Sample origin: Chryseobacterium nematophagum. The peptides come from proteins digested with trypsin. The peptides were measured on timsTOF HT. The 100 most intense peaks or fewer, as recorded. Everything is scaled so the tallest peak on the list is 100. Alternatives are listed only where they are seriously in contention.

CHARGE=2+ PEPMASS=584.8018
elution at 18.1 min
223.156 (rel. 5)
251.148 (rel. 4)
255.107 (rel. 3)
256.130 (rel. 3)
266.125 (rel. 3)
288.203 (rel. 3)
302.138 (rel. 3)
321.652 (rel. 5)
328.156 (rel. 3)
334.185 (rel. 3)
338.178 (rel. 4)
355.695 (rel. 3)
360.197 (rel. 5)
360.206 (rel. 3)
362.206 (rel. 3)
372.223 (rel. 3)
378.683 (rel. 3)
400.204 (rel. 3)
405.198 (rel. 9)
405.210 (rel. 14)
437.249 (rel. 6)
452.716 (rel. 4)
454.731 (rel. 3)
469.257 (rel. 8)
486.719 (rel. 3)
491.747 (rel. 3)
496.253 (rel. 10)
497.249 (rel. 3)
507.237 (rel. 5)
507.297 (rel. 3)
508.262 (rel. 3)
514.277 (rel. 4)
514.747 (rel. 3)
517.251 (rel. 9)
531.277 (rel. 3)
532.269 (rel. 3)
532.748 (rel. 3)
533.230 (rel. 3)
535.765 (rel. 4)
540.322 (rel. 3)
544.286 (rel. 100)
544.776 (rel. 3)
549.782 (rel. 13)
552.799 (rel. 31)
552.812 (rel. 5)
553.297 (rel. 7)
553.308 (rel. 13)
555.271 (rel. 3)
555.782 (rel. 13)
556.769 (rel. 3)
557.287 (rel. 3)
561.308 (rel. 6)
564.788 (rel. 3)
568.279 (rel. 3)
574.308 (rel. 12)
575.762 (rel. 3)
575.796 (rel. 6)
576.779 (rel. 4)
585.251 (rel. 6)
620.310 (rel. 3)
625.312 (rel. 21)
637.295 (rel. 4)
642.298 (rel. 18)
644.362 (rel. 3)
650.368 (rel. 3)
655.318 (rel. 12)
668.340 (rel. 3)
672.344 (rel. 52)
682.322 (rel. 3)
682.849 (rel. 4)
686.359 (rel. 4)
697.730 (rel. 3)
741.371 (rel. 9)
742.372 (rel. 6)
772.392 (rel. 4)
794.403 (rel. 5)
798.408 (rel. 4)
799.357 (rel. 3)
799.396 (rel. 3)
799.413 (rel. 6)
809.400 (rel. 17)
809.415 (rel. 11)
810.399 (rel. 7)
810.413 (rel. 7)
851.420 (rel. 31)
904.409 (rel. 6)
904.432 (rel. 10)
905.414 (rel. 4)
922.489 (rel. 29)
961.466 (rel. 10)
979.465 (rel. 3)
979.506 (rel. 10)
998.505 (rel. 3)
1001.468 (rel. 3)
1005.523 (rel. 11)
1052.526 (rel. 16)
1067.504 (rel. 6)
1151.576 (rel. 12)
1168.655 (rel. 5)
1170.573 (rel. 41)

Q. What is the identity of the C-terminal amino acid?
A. R (arginine).

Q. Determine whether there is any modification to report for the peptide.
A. Yes. To be listed: oxidation on M2.

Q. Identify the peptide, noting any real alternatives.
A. VM(+15.99)IHQPSGGAR (99%)

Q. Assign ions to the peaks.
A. 360.20 (b3), 405.20 (b7²⁺), 405.21 (y8²⁺), 469.26 (a4), 497.25 (b4), 544.29 (y6), 552.80 (precursor-CH4SO²⁺), 553.30 (precursor-CH4SO²⁺ isotope), 575.80 (precursor-H2O²⁺), 625.31 (b5), 655.32 (y7-NH3), 672.34 (y7), 809.40 (b7), 810.40 (b7 isotope), 922.49 (y9), 1005.52 (y10-CH4SO)

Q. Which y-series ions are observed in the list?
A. y6, y7, y8 and y9.